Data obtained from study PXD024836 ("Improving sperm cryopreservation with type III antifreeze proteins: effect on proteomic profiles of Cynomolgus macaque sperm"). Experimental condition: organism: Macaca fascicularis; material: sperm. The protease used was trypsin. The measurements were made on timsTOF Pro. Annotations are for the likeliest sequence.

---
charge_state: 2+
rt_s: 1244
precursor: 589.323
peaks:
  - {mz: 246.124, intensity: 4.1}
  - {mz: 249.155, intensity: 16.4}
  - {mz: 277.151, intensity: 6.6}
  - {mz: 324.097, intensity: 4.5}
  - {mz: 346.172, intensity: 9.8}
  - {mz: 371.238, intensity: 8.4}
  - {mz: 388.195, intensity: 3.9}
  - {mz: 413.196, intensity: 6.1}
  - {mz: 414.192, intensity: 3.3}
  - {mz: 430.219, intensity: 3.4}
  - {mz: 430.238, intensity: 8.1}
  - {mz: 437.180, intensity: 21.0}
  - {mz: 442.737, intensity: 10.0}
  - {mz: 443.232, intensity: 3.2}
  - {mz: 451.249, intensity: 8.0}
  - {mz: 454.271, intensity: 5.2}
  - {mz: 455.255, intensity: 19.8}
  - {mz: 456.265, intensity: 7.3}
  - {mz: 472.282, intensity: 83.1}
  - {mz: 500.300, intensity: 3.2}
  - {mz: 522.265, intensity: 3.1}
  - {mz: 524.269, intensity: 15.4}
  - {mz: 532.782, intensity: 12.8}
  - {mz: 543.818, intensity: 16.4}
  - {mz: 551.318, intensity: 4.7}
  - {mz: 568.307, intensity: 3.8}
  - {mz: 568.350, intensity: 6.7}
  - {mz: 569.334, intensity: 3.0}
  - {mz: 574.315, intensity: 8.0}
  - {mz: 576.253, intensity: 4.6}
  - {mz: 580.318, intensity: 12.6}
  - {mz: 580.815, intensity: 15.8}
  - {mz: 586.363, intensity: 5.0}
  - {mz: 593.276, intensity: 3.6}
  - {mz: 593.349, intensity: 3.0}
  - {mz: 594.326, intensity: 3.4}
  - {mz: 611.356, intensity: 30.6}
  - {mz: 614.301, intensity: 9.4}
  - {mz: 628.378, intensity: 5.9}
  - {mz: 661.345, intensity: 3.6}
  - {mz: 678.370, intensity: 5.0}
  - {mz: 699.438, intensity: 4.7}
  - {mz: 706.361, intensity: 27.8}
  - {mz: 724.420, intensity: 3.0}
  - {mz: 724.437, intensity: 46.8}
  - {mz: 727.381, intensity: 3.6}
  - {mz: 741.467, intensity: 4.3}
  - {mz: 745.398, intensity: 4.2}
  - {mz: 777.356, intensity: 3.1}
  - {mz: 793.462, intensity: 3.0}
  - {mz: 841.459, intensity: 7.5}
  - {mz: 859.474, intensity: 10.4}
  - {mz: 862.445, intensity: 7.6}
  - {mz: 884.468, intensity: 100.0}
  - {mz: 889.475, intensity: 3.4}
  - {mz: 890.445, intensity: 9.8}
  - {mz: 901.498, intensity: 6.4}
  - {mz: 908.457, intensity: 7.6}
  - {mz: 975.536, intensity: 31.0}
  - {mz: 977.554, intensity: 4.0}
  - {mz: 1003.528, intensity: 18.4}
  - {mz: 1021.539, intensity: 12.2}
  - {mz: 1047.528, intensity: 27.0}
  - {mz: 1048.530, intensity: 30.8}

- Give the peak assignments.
  y4 472.282; y5 628.378; y6 741.467; y6^2 371.238; y7 901.498; y7^2 451.249; y8^2 532.782; b2 277.151; b3 437.180; b5 706.361; b7 890.445; b8 1003.528; y4-H2O 454.271; y4-NH3 455.255; y5-NH3 611.356; y6-NH3 724.437; y7-NH3 884.468; y7-NH3^2 442.737; y8-NH3 1047.528; y8-NH3^2 524.269; a2 249.155; a5 678.370; a7 862.445; a8 975.536; precursor-H2O^2 580.318; precursor-NH3^2 580.815; internal-YC[+57.0215] 324.097; internal-C[+57.0215]LR 430.219; internal-YC[+57.0215]LR 593.276; y8-NH3 iso1 1048.530

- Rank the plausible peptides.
  1) LYC[+57.0215]LRPSLR - 99%

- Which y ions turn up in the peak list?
  y4, y5, y6, y7 and y8.

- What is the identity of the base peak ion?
  That's y7-NH3 at m/z 884.468, in other words the last 7 residues (CLRPSLR), charge 1+ after loss of ammonia.

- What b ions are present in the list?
  b2, b3, b5, b7 and b8.

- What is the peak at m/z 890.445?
  m/z 890.445 is b7: the first 7 residues (LYCLRPS), charge 1+.